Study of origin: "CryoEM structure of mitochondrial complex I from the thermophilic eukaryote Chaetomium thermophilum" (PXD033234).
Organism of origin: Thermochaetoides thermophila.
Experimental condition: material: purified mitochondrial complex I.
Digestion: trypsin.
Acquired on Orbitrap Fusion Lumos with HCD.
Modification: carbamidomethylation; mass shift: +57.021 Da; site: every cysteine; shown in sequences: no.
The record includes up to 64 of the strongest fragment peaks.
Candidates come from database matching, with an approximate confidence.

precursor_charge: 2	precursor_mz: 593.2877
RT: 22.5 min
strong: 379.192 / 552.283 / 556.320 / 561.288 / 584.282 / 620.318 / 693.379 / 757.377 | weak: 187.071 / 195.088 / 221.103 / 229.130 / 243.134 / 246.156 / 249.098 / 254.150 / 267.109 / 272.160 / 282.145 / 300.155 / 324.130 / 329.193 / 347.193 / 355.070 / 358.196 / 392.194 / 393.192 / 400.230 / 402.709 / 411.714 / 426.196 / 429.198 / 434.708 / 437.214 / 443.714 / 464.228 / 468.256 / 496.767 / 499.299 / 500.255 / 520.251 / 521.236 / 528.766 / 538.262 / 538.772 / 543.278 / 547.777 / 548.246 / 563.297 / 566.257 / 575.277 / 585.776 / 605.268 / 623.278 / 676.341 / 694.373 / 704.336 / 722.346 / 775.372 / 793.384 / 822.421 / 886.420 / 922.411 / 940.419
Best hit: EGIEHGVAM(ox)AR 0.99
Molecular formula: C48H80N16O17S
Calculated monoisotopic mass: 1184.5608 Da
Intensity explained: 85%
Protein match: MICOS complex subunit (CTHT_0053080, G0SDV0)
Protein positions: 225-235
Species: Chaetomium thermophilum
What each peak is: 187.071 (b2); 195.088 (int HG); 229.130 (y2-NH3); 243.134 (int IE); 246.156 (y2); 249.098 (int EH-H2O); 267.109 (int EH); 272.160 (a3); 282.145 (b3-H2O); 300.155 (b3); 324.130 (int EHG); 329.193 (y3-CH4SO); 347.193 (y7-CH4SO 2+); 379.192 (y7 2+); 393.192 (y3); 400.230 (y4-CH4SO); 411.714 (y8-CH4SO 2+); 429.198 (b4); 434.708 (y8-H2O 2+); 437.214 (int GIEH); 443.714 (y8 2+); 464.228 (y4); 468.256 (y9-CH4SO 2+); 496.767 (y10-CH4SO 2+); 499.299 (y5-CH4SO); 500.255 (y9 2+); 520.251 (y10-NH3 2+); 528.766 (y10 2+); 538.262 (a5); 548.246 (b5-H2O); 556.320 (y6-CH4SO); 561.288 (parent-CH4SO 2+); 563.297 (y5); 566.257 (b5); 584.282 (parent-H2O 2+); 605.268 (b6-H2O); 620.318 (y6); 623.278 (b6); 693.379 (y7-CH4SO); 704.336 (b7-H2O); 722.346 (b7); 757.377 (y7); 775.372 (b8-H2O); 793.384 (b8); 822.421 (y8-CH4SO); 886.420 (y8); 922.411 (b9-H2O); 940.419 (b9)